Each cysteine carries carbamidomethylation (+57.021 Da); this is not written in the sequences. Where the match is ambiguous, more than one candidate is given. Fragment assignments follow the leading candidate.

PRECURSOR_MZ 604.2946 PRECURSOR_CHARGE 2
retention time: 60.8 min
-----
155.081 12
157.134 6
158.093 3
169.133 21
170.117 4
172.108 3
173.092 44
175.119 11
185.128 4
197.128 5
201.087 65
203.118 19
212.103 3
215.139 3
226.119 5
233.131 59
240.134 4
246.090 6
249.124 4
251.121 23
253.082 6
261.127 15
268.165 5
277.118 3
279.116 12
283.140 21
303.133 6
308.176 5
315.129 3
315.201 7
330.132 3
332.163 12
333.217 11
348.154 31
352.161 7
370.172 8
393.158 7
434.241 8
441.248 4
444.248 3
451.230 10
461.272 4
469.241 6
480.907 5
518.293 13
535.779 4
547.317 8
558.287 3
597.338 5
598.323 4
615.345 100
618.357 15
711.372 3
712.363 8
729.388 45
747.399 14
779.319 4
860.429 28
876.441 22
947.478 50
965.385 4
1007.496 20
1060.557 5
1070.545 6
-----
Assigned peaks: 615.345 = y6, 201.087 = b2, 729.388 = y7, 173.092 = a2, 348.154 = b3, 860.429 = y8, 251.121 = int. FM-CO, 283.140 = int. PGQ, 1007.496 = y9, 518.293 = y5, 155.081 = int. PG, 279.116 = int. FM, 370.172 = int. PGQS, 712.363 = y7-NH3, 315.201 = y3-H2O, 393.158 = int. FMN, 469.241 = int. PGQSV, 246.090 = int. MN, 597.338 = y6-H2O, 308.176 = y6++, 598.323 = y6-NH3, 461.272 = y4, 249.124 = int. EF-CO, 277.118 = int. EF, 711.372 = y7-H2O, 444.248 = y4-NH3, 212.103 = int. NP
Suggested sequence: AEFMNPGQSVK - 99%
Monoisotopic mass: 1206.5703 Da; Matched intensity: 57%; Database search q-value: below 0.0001; Taxon: Ruegeria pomeroyi
Looks chimeric with: M[Oxidation]IAEEALTSAR (2+), giving 175.119 = y1, 261.127 = b2, 332.163 = b3, 547.317 = y5, 618.357 = y6, 747.399 = y7, 876.441 = y8, 947.478 = y9, 1060.557 = y10

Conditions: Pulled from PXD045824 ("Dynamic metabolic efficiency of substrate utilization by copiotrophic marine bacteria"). Species in the dataset: Alteromonas macleodii and Ruegeria pomeroyi DSS-3. Recorded for this sample: strain: DSS-3; material: cells; medium: acetate. Proteins were subjected to digestion with trypsin. These spectra were measured on Orbitrap Fusion.